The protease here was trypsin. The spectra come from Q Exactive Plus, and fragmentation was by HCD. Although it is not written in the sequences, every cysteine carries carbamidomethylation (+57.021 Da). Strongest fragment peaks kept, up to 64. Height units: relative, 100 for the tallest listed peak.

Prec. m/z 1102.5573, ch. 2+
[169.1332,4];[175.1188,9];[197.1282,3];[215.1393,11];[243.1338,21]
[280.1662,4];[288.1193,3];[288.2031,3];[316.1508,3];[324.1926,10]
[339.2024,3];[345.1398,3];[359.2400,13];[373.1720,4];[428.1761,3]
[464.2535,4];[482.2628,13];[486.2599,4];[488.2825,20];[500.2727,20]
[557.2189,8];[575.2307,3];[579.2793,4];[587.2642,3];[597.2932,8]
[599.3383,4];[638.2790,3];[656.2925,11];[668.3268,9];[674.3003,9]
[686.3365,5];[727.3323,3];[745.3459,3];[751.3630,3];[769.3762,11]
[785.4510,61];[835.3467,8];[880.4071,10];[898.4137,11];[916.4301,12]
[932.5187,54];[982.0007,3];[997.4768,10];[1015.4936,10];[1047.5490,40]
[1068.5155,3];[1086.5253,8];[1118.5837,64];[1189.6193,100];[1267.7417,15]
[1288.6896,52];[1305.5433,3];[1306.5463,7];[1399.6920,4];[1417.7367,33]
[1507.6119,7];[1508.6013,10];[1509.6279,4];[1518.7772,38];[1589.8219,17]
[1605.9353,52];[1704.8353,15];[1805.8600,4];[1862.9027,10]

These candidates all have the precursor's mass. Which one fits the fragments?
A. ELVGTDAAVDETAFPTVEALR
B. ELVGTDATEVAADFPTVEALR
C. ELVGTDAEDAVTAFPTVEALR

Answer: B (ELVGTDATEVAADFPTVEALR).

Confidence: 99%
Labelled peaks: 175.1188: y1 | 215.1393: a2 | 243.1338: b2 | 288.1193: internal-TDA | 288.2031: y2 | 324.1926: b3-18 | 345.1398: internal-GTDA | 359.2400: y3 | 373.1720: internal-VGTD | 482.2628: b5-18 | 488.2825: y4 | 500.2727: b5 | 597.2932: b6-18 | 668.3268: b7-18 | 686.3365: b7 | 769.3762: b8-18 | 785.4510: y7 | 898.4137: b9-18 | 916.4301: b9 | 932.5187: y8 | 997.4768: b10-18 | 1015.4936: b10 | 1047.5490: y9 | 1068.5155: b11-18 | 1086.5253: b11 | 1118.5837: y10 | 1189.6193: y11 | 1288.6896: y12 | 1417.7367: y13 | 1518.7772: y14 | 1589.8219: y15 | 1704.8353: y16 | 1862.9027: y18